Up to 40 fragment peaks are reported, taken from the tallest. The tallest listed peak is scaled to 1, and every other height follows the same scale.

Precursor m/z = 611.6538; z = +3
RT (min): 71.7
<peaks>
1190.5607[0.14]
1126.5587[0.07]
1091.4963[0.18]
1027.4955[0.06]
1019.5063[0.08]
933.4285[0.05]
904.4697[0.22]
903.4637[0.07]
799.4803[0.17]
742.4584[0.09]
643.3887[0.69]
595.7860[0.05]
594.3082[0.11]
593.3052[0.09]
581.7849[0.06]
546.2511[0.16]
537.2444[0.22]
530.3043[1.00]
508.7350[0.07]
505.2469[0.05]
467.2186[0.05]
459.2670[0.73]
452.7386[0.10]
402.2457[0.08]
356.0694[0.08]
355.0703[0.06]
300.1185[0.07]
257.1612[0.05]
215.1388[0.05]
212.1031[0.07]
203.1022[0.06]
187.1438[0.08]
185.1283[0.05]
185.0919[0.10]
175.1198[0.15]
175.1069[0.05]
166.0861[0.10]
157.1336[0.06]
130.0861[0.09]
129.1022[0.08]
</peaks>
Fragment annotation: y1+ +R (175.1198); y4+ +GAV (402.2457); y5+ +G (459.2670); y6+ +A (530.3043); y7+ +I (643.3887); y8+ +V (742.4584); y9+ +G (799.4803); b9+ (933.4285); b9++ (467.2186); b11+ +TG (1091.4963); b11++ (546.2511); b12+ +V (1190.5607); b12++ (595.7860); y2-NH3+ (257.1612); b10-H2O++ (508.7350); b11-CH4SO+ (1027.4955); b11-H2O++ (537.2444); internal-IA-CO (157.1336); internal-IA (185.1283)
Shortlist:
1) VM(ox)M(ox)RPASAGTGVIAGGAVR | 0.90
Modified residues: oxidation on M2 and oxidation on M3
Molecular formula: C75H133N25O24S2
Precursor mass error: -0.1 ppm
Intensity explained: 70%
Backbone bonds with an ion: 8 of 18
Stretches of unproven order: V1-G9, G16-V18

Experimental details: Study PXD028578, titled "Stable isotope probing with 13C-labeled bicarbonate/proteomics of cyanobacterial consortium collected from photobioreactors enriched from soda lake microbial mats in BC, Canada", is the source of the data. The sample under study is from Phormidium sp. OSCR. Experimental condition: material: cell pellet; treatment: 13C-bicarbonate (2% 13C); setting: stirred photobioreactor, 16:8 h light:dark. Cleaved with trypsin. These are HCD spectra acquired on Q Exactive.